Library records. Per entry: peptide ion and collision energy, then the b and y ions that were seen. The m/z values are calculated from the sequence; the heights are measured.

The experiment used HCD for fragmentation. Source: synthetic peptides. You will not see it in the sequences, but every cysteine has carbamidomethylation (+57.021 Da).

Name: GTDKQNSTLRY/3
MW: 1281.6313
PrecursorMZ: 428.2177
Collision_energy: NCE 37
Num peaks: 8
159.076 53 b2
182.081 69 y1
338.182 37 y2
451.266 100 y3
552.314 85 y4
639.346 43 y5
753.389 51 y6
881.448 49 y7

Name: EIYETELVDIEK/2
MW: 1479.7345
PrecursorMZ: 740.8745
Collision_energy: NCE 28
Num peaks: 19
147.113 6 y1
243.134 39 b2
276.155 11 y2
389.239 11 y3
406.197 8 b3
423.234 2 y7^2+
504.266 37 y4
535.240 4 b4
603.335 27 y5
619.811 3 y10^2+
636.288 5 b5
716.419 37 y6
765.330 2 b6
845.461 41 y7
878.414 3 b7
946.509 100 y8
1075.552 59 y9
1092.510 1 b9
1238.615 89 y10

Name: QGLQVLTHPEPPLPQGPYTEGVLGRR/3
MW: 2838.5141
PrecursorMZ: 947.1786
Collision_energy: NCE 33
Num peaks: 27
175.119 21 y1
186.087 8 b2
299.171 22 b3
329.211 6 y6^2+
427.230 9 b4
501.326 3 y4
526.298 5 b5
574.315 4 y10^2+
602.825 8 y11^2+
657.415 9 y6
715.381 31 y13^2+
820.449 7 y15^2+
846.957 3 b16^2+
868.976 100 y16^2+
877.489 4 b8
933.497 6 y17^2+
982.023 74 y18^2+
1050.553 18 y19^2+
1050.569 18 y9
1101.077 20 y20^2+
1103.584 2 b10
1157.619 17 y21^2+
1204.643 4 y11
1207.153 7 y22^2+
1271.182 2 y23^2+
1429.755 4 y13
1736.944 4 y16

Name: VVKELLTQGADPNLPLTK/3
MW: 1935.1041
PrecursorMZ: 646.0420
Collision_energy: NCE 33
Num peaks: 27
147.113 10 y1
199.144 14 b2
229.652 1 y4^2+
248.160 22 y2
327.239 3 b3
341.729 1 b6^2+
361.245 4 y3
391.742 36 y7^2+
449.256 4 y8^2+
456.282 11 b4
458.297 100 y4
484.792 3 b9^2+
569.366 14 b5
571.381 16 y5
682.450 15 b6
685.424 17 y6
782.477 92 y7
783.497 29 b7
805.443 1 y15^2+
869.491 4 y16^2+
897.504 19 y8
911.556 3 b8
968.541 8 y9
1025.563 23 y10
1153.621 2 y11
1154.642 4 b11
1254.669 1 y12

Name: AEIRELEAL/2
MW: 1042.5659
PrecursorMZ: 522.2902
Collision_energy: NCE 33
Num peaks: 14
132.102 44 y1
201.087 13 b2
203.139 33 y2
300.161 2 b5^2+
314.171 3 b3
421.224 2 b7^2+
470.272 5 b4
599.315 12 b5
712.399 29 b6
730.409 8 y6
841.441 100 b7
843.493 18 y7
912.479 41 b8
972.536 2 y8

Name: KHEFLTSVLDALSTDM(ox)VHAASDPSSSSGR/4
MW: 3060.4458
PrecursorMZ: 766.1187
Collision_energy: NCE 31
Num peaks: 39
175.119 7 y1
266.161 3 b2
319.172 3 y3
328.182 4 b5^2+
339.164 11 y7^2+
395.204 5 b3
406.204 4 y4
422.222 16 b7^2+
471.756 23 b8^2+
493.237 6 y5
528.298 11 b9^2+
542.272 5 b4
579.760 9 y12^2+
580.269 10 y6
585.811 49 b10^2+
621.330 42 b11^2+
655.356 11 b5
677.321 76 y7
677.872 9 b12^2+
702.812 9 y14^2+
721.388 6 b13^2+
756.404 8 b6
760.326 14 y15^2+
792.348 6 y8
810.850 24 y16^2+
843.436 15 b7
854.366 100 y17^2+
879.380 17 y9
910.908 34 y18^2+
942.504 32 b8
946.426 15 y19^2+
950.417 17 y10
1003.940 25 y20^2+
1021.454 16 y11
1055.588 6 b9
1060.482 9 y21^2+
1158.513 12 y12
1170.615 6 b10
1241.652 12 b11

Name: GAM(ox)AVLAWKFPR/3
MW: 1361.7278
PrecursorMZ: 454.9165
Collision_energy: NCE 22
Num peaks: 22
129.066 17 b2
175.119 1 y1
272.172 3 y2
274.171 1 y4^2+
276.101 10 b3
347.138 2 b4
367.211 3 y5^2+
402.729 6 y6^2+
419.240 7 y3
446.207 2 b5
459.271 12 y7^2+
508.806 22 y8^2+
544.324 80 y9^2+
547.335 4 y4
559.291 1 b6
617.842 100 y10^2+
630.328 1 b7
653.360 1 y11^2+
733.414 5 y5
804.452 4 y6
917.536 4 y7
1016.604 1 y8

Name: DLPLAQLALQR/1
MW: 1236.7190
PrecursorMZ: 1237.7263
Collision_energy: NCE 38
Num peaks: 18
175.119 81 y1
229.118 21 b2
303.178 17 y2
326.171 80 b3
416.262 15 y3
439.255 35 b4
487.299 22 y4
510.292 56 b5
600.383 14 y5
638.351 27 b6
728.441 8 y6
751.435 16 b7
799.478 9 y7
822.472 12 b8
912.562 3 y8
935.556 2 b9
1009.615 17 y9
1122.699 100 y10

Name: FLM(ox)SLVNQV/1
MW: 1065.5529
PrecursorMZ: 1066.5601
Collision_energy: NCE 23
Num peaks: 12
246.145 3 y2
360.188 10 y3
408.195 13 b3
459.256 7 y4
495.227 11 b4
572.340 6 y5
608.311 61 b5
659.372 9 y6
707.380 100 b6
806.408 11 y7
821.423 36 b7
949.481 77 b8

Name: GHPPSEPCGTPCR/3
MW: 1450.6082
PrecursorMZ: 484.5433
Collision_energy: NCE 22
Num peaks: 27
175.119 1 y1
195.088 11 b2
216.605 9 y3^2+
267.129 2 y4^2+
292.140 2 b3
295.639 1 y5^2+
303.138 2 b6^2+
335.150 1 y2
351.664 8 b7^2+
375.655 1 y6^2+
424.181 100 y7^2+
431.679 33 b8^2+
432.202 42 y3
460.190 6 b9^2+
476.225 4 b5
488.702 2 y8^2+
510.714 20 b10^2+
533.250 7 y4
590.271 42 y5
605.268 52 b6
629.271 11 y11^2+
702.321 1 b7
750.302 9 y6
847.355 6 y7
862.351 3 b8
919.373 2 b9
1020.420 2 b10

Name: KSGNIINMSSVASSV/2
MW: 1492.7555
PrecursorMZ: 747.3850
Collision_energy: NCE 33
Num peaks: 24
118.086 33 y1
205.118 100 y2
216.134 3 b2
292.150 26 y3
363.187 10 y4
364.208 6 b7^2+
387.199 4 b4
429.729 13 b8^2+
462.256 5 y5
473.245 8 b9^2+
500.283 31 b5
516.761 5 b10^2+
566.295 4 b11^2+
601.814 5 b12^2+
613.367 35 b6
636.320 5 y7
645.330 3 b13^2+
727.410 26 b7
858.450 25 b8
945.482 14 b9
1032.514 43 b10
1131.583 24 b11
1202.620 16 b12
1289.652 5 b13